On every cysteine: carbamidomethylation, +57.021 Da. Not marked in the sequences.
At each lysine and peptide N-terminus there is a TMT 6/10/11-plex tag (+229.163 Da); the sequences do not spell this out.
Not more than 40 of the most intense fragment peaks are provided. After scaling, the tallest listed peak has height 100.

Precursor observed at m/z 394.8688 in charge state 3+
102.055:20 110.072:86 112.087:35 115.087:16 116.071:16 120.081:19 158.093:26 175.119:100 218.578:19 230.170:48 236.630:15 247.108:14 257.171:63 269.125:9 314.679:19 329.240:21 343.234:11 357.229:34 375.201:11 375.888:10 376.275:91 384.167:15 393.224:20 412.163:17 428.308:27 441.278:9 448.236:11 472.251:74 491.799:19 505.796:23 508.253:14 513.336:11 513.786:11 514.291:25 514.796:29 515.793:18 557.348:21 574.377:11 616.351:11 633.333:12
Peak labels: 175.119 [y1 +R] | 393.224 [y3 +AF] | 508.253 [y4 +D] | 158.093 [y1-NH3] | 102.055 [imm(E)] | 112.087 [imm(R-NH3)] | 120.081 [imm(F)] | 230.170 [whole tag]
Peptide call: RCEDAFR [fairly confident]
Theoretical neutral mass: 1181.5814 Da
Precursor error: +2.7 ppm
Protein match: Similar to paraneoplastic antigen (Predicted) (Cdr2l, A6HKM0)
Taxon: Rattus norvegicus

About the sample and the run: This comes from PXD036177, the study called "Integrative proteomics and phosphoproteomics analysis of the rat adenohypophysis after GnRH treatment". Organism of origin: Rattus norvegicus. Conditions of this sample: material: adenohypophysis; multiplexed conditions: negative control and GnRH (gonadorelin) treated. Proteins were subjected to digestion with trypsin. Peptides were fragmented with HCD and the spectra were recorded on Q Exactive HF.